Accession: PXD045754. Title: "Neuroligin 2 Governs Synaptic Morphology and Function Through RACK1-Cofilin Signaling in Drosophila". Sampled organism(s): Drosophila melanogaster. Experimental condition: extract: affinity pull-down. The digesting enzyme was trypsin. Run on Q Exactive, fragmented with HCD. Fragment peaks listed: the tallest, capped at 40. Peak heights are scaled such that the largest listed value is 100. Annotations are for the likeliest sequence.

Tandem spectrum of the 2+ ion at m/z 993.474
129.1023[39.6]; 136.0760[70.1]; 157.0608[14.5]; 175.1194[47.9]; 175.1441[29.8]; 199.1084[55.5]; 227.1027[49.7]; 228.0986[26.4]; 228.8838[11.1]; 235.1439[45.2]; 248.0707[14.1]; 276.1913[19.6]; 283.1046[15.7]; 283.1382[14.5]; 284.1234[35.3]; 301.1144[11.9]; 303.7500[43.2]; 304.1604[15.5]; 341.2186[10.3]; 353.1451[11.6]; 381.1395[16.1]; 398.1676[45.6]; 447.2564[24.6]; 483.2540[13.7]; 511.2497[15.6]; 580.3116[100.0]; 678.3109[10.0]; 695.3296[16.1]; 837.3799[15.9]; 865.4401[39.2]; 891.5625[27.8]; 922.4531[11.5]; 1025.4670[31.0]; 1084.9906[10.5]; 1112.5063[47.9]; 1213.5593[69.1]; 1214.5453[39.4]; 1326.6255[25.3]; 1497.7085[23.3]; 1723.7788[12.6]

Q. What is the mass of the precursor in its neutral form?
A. 1984.933 Da [(m/z − 1.00728) × 2].

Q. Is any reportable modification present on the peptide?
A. Yes, the following: carbamidomethylation on C10.

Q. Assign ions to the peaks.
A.
- y1, 175.1194
- y2, 304.1604
- y4, 580.3116
- y5, 695.3296
- y7, 865.4401
- y8, 1025.4670
- y9, 1112.5063
- y10, 1213.5593
- y11, 1326.6255
- y13, 1497.7085
- y15, 1723.7788
- y5-NH3, 678.3109
- a2, 235.1439
- int. PE-CO, 199.1084
- int. PE, 227.1027
- int. SC[Carbamidomethyl], 248.0707
- int. EGN-H2O, 283.1046
- int. PEG, 284.1234
- int. EGN, 301.1144
- int. PEGN, 398.1676
- int. PEGNL, 511.2497
- imm. Y, 136.0760

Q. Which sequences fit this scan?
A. YVPEGNLTSC[Carbamidomethyl]GIDYLER [very likely]

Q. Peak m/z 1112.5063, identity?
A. m/z 1112.5063, ion y9, the last 9 residues (SCGIDYLER), charge 1+.

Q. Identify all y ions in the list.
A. y1, y2, y4, y5, y7, y8, y9, y10, y11, y13 and y15.

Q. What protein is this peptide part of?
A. Opsin Rh1 (ninaE, P06002), residues 191 to 207.

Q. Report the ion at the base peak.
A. m/z: 580.3116 | Ion: y4 | Description: the last 4 residues (YLER), charge 1+